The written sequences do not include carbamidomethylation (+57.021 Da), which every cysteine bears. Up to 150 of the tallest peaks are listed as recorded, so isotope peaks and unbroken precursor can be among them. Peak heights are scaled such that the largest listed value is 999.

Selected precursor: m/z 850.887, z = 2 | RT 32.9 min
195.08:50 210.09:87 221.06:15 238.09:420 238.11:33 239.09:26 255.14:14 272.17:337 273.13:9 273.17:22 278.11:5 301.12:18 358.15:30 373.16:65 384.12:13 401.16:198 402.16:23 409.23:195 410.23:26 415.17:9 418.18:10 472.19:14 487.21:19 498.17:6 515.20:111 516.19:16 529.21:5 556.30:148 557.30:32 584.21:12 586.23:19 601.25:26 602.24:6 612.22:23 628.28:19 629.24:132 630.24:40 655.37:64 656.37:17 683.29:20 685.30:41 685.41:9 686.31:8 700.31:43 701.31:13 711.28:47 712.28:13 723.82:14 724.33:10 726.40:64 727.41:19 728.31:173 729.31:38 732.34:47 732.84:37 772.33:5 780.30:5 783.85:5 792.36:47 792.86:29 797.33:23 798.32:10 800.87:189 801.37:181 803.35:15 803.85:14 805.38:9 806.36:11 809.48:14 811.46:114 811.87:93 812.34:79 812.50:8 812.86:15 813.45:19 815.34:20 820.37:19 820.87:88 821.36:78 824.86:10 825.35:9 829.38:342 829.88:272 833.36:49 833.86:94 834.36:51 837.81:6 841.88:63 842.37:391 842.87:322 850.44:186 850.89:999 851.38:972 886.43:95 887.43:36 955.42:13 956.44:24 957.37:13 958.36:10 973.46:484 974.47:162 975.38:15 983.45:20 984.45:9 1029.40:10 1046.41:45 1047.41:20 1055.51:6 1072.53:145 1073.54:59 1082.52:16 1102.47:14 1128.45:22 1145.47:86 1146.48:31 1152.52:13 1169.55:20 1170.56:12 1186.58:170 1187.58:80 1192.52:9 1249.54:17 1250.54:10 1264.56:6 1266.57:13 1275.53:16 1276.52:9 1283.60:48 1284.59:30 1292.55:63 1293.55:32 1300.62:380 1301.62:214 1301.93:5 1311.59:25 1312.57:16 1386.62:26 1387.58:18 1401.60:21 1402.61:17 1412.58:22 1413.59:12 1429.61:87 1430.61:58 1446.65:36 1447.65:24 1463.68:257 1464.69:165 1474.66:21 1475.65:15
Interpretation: (carb)-GHYNNVSCAVFHPR (prob. 0.99)
Formula: C73H105N25O21S | Calculated mass: 1699.7638 Da | Bonds covered: 12 of 13 | From protein: Coatomer subunit alpha (COPA, P53621) | Location: 247-260 | Species: Homo sapiens | Order not shown by the fragments: P13-R14
Fragment assignments: 272.17 = y2 | 409.23 = y3 | 556.30 = y4 | 655.37 = y5 | 726.40 = y6 | 886.43 = y7 | 973.46 = y8 | 1072.53 = y9 | 1186.58 = y10 | 1300.62 = y11 | 1463.68 = y12 | 732.34 = y12^2 | 800.87 = y13^2 | 401.16 = b3 | 515.20 = b4 | 629.24 = b5 | 728.31 = b6 | 815.34 = b7 | 975.38 = b8 | 1046.41 = b9 | 1145.47 = b10 | 1292.55 = b11 | 1429.61 = b12 | 956.44 = y8-NH3 | 1055.51 = y9-NH3 | 1169.55 = y10-NH3 | 1283.60 = y11-NH3 | 1446.65 = y12-NH3 | 723.82 = y12-NH3^2 | 792.36 = y13-NH3^2 | 498.17 = b4-NH3 | 612.22 = b5-NH3 | 711.28 = b6-NH3 | 797.33 = b7-H2O | 957.37 = b8-H2O | 1128.45 = b10-NH3 | 1275.53 = b11-NH3 | 1412.58 = b12-NH3 | 373.16 = a3 | 487.21 = a4 | 601.25 = a5 | 700.31 = a6 | 1401.60 = a12 | 841.88 = precursor-H2O^2 | 842.37 = precursor-NH3^2 | 850.89 = precursor^2 | 418.18 = internal-VSCA | 529.21 = internal-HYNN | 273.17 = y2 13C | 402.16 = b3 13C | 410.23 = y3 13C | 557.30 = y4 13C | 602.24 = a5 13C | 630.24 = b5 13C | 656.37 = y5 13C | 724.33 = y12-NH3^2 13C | 727.41 = y6 13C | 729.31 = b6 13C | 732.84 = y12^2 13C | 792.86 = y13-NH3^2 13C | 801.37 = y13^2 13C | 842.87 = precursor-NH3^2 13C | 851.38 = precursor^2 13C | 887.43 = y7 13C | 974.47 = y8 13C | 1047.41 = b9 13C | 1073.54 = y9 13C | 1146.48 = b10 13C | 1170.56 = y10-NH3 13C | 1187.58 = y10 13C | 1284.59 = y11-NH3 13C | 1293.55 = b11 13C | 1301.62 = y11 13C | 1402.61 = a12 13C | 1413.59 = b12-NH3 13C | 1430.61 = b12 13C | 1447.65 = y12-NH3 13C | 1464.69 = y12 13C

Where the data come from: Sample species: Homo sapiens. Conditions of this sample: strain: BT-474; material: cultured breast cancer cells; extract: full proteome, hydrophilic strong anion exchange fractionation; fraction: 2. Protease used: trypsin. These are HCD spectra.